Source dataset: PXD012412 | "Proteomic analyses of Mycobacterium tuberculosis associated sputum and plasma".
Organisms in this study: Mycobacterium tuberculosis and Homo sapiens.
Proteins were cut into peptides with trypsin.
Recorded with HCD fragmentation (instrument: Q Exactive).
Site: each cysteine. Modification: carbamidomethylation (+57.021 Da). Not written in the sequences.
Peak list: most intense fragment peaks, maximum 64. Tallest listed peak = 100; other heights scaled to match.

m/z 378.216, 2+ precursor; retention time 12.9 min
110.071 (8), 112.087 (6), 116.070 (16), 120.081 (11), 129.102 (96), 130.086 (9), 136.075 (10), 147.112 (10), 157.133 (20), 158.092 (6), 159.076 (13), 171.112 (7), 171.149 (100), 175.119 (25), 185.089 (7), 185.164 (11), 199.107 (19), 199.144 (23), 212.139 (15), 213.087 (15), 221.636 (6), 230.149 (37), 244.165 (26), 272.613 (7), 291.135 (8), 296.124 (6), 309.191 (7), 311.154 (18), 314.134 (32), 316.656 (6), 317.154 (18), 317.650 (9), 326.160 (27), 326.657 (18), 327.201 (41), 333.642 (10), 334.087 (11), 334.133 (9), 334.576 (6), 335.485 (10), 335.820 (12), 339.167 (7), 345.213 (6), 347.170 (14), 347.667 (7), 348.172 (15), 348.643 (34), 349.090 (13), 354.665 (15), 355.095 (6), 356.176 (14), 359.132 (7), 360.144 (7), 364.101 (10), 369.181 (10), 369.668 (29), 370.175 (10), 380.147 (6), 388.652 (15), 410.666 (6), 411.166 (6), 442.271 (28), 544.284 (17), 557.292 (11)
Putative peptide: VVDPTKP - firm, 99%
Chemical formula: C34H58N8O11; Monoisotopic mass: 754.4225 Da; Explained intensity: 26%; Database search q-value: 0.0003; From protein: Kallistatin (SERPINA4, P29622); Protein's organism: Homo sapiens
What each peak is: 116.070 y1+, 171.149 a2+, 199.144 b2+, 221.636 y4++, 244.165 y2+, 296.124 internal DPT-H2O, 314.134 internal DPT, 327.201 y3-H2O+, 345.213 y3+, 557.292 y5+